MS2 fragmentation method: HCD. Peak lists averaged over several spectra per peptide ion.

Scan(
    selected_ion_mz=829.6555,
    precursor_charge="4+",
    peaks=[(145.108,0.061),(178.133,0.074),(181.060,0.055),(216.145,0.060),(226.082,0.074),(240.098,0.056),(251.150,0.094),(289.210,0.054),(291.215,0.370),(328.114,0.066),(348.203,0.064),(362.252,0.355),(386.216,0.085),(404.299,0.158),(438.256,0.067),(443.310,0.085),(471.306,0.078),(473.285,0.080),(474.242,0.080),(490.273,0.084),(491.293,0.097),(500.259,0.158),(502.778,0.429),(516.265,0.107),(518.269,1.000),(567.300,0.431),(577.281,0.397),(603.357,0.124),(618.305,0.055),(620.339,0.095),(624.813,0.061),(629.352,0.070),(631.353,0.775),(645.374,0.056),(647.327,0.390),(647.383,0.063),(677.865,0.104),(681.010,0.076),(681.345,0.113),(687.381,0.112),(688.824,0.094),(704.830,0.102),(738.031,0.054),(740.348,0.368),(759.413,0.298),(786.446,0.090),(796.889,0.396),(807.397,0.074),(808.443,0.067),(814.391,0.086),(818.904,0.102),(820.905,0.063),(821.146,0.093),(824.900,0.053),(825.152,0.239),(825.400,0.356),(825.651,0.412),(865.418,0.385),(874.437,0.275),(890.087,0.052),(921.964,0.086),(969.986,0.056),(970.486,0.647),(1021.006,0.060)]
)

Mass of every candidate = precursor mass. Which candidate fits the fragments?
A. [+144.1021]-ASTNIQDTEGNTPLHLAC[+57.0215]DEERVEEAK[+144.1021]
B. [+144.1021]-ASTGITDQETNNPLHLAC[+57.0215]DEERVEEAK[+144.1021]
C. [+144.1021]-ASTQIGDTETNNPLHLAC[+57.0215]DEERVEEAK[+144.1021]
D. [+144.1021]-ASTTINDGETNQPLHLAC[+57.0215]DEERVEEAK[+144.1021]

Candidate A, [+144.1021]-ASTNIQDTEGNTPLHLAC[+57.0215]DEERVEEAK[+144.1021]. Per candidate, the matched b and y ions number 24 for A, 17 for B, 18 for C and 17 for D.

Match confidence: 99%
What each peak is:
145.108	tag ion
216.145	b1
251.150	LH internal
291.215	y1
348.203	PLH internal
362.252	y2
386.216	b3-18
438.256	y6(2+)
473.285	y3-18
490.273	a4
491.293	y3
500.259	b4-18
502.778	y7(2+)
518.269	b4
567.300	y8(2+)
577.281	y13(3+)
603.357	a5
620.339	y4
624.813	y9(2+)
631.353	b5
647.327	y15(3+)
681.010	y16(3+)
681.345	y16(3+) 13C
704.830	y10(2+)
738.031	y18(3+)
740.348	y11(2+)
759.413	b6
796.889	y12(2+)
825.152	prec-18(4+)
825.400	prec-17(4+)
825.651	prec-17(4+) 13C
865.418	y13(2+)
874.437	b7
921.964	y14(2+)
970.486	y15(2+)
1021.006	y16(2+)